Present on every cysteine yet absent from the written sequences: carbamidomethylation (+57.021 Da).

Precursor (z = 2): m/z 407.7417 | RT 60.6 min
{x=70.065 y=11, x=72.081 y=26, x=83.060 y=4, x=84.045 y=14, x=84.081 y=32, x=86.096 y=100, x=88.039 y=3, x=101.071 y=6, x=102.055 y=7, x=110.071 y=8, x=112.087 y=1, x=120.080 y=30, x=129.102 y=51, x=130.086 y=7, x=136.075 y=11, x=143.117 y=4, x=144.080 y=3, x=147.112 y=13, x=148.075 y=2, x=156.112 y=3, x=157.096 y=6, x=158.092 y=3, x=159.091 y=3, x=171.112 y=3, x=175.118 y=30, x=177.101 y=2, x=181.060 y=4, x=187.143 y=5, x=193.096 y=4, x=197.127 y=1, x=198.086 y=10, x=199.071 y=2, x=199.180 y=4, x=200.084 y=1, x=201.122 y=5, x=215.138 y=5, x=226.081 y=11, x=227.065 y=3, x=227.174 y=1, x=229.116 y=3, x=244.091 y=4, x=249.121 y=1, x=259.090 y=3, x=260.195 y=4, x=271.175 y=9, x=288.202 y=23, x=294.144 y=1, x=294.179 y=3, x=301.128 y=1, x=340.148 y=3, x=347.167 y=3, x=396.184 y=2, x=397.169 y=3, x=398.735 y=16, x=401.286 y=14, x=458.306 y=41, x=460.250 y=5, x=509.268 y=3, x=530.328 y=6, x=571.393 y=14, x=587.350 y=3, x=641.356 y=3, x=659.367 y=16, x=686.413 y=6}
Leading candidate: QDLGIIR, probability 99%
Mods: none
Monoisotopic mass: 813.4709 Da
Intensity explained: 52%
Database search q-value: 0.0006
Organism: Mytilus edulis
Stretches of unproven order: none
Peak identities: 86.096: L/I immonium, 458.306: y4, 175.118: y1, 288.202: y2, 398.735: p-H2O++, 571.393: y5, 401.286: y3, 84.045: Q-NH3 immonium, 226.081: b2-H2O, 271.175: y2-NH3, 101.071: a1, 686.413: y6, 201.122: int(DL-CO), 244.091: b2, 199.180: int(II-CO), 143.117: int(LG-CO), 158.092: y1-NH3, 88.039: D immonium, 340.148: b3-NH3, 227.065: b2-NH3, 171.112: int(LG), 229.116: int(DL), 397.169: b4-NH3, 509.268: b5-H2O, 396.184: b4-H2O, 112.087: R-NH3 immonium, 227.174: int(II)

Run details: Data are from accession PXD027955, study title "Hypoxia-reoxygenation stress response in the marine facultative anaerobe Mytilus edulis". The sample material stems from Mytilus edulis. Recorded for this sample: material: digestive gland mitochondria; extract: phosphoprotein enrichment; treatment: normoxic control. Proteolysis: trypsin. Source instrument: Q Exactive.